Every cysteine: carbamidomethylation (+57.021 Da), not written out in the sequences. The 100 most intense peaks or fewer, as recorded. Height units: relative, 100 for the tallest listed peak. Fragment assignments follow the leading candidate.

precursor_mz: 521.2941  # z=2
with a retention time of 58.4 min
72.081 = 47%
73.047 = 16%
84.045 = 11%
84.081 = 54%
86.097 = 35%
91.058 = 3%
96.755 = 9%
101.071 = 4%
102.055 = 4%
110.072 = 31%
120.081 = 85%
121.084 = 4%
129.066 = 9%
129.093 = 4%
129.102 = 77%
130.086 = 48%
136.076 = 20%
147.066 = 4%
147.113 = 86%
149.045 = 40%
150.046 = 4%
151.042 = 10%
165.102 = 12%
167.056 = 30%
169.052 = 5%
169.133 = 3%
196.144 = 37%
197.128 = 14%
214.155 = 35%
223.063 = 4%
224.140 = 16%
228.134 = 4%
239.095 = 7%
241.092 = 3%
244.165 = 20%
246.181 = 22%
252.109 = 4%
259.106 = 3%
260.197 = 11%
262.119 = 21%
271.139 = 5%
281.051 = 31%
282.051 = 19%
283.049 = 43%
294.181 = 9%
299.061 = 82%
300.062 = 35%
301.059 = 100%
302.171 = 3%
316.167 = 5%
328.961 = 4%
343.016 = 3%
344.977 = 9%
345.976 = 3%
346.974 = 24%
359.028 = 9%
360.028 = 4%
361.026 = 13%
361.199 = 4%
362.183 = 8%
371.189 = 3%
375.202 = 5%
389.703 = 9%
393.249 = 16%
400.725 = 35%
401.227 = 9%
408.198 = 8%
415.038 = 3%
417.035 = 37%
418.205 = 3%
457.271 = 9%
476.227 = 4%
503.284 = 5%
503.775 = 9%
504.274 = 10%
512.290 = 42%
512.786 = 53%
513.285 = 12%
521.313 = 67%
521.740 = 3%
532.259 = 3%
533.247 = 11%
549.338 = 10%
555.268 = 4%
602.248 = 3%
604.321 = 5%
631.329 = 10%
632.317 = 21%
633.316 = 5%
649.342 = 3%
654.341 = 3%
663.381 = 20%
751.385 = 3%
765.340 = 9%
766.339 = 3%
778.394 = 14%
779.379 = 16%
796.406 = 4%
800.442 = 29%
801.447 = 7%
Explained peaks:
mz,ion
147.113,y1 +K
246.181,y2 +V
393.249,y3 +F
549.338,y5 +GV
663.381,y6 +N
800.442,y7 +H
400.725,y7(2+)
457.271,y8(2+) +I
649.342,b6
796.406,b7 +F
129.102,y1-H2O
130.086,y1-NH3
224.140,b2-H2O
361.199,b3-H2O
362.183,b3-NH3
476.227,b4-NH3
532.259,b5-H2O
533.247,b5-NH3
631.329,b6-H2O
632.317,b6-NH3
316.167,b6-H2O(2+)
778.394,b7-H2O
779.379,b7-NH3
389.703,b7-H2O(2+)
101.071,a1
214.155,a2
512.290,precursor-H2O(2+)
512.786,precursor-NH3(2+)
252.109,internal-HN
271.139,internal-NGV
408.198,internal-HNGV
418.205,internal-NGVF
72.081,imm. V
84.045,imm. Q-NH3
84.081,imm. K-NH3
86.097,imm. L/I
110.072,imm. H
120.081,imm. F
121.084,imm. F+i
401.227,y7(2+)+i
513.285,precursor-NH3(2+)+i
633.316,b6-NH3+i
801.447,y7+i
Possible identities:
  QIHNGVFVK (almost certain)
PTMs: none | Molecular formula: C48H76N14O12 | Theoretical neutral mass: 1040.5767 Da | Intensity explained: 52% | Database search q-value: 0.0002 | Observed mass: 1040.574 Da | Residues the ladder does not order: G5-V6

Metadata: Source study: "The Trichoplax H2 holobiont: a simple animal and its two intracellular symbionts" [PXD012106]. Sampled organism(s): Trichoplax sp. H2. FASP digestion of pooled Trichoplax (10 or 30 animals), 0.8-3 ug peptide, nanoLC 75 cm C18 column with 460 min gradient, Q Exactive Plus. Sample details: material: whole animals. Digested with trypsin. Fragmentation was done with HCD.